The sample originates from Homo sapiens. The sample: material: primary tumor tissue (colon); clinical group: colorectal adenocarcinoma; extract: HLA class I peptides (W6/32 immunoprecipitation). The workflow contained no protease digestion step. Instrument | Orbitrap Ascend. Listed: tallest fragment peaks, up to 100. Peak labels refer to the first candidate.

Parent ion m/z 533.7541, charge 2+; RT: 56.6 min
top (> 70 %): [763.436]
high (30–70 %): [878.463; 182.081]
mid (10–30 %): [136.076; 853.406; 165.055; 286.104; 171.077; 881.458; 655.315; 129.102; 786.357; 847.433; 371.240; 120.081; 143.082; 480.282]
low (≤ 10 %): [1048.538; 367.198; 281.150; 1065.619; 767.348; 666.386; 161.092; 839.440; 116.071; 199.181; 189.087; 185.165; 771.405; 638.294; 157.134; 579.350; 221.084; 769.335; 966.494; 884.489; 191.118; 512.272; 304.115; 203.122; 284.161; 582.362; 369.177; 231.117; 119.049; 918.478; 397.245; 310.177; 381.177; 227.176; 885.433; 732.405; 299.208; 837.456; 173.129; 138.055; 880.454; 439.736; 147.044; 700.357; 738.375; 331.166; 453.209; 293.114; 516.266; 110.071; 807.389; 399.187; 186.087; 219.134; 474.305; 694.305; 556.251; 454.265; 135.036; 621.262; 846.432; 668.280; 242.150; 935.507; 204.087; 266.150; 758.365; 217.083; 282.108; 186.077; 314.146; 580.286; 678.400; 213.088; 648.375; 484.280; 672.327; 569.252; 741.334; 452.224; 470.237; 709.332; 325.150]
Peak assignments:
m/z 136.08: imm. Y
m/z 182.08: y1
m/z 186.09: b2
m/z 281.15: y2
m/z 314.15: b3
m/z 556.25: b5
m/z 638.29: b6-NH3
m/z 655.32: b6
m/z 758.37: a7
m/z 769.34: b7-NH3
m/z 786.36: b7
m/z 885.43: b8
Top candidate: GQQQNVMVY
Reliability: almost certain
Mods: none
Error: +2.2 ppm
Protein: Nuclear transcription factor Y subunit beta (NFYB, P25208)
Residues the ladder does not order: G1-Q2, Q4-N5
Likely co-fragmented peptide: STDPSVLGKY, charge 2, m/z 533.78; its peaks: b2 189.09, b3 304.12, y2 310.18, y3 367.20, y4 480.28, y5 579.35, y6 666.39, b7 700.36, y7 763.44, y8 878.46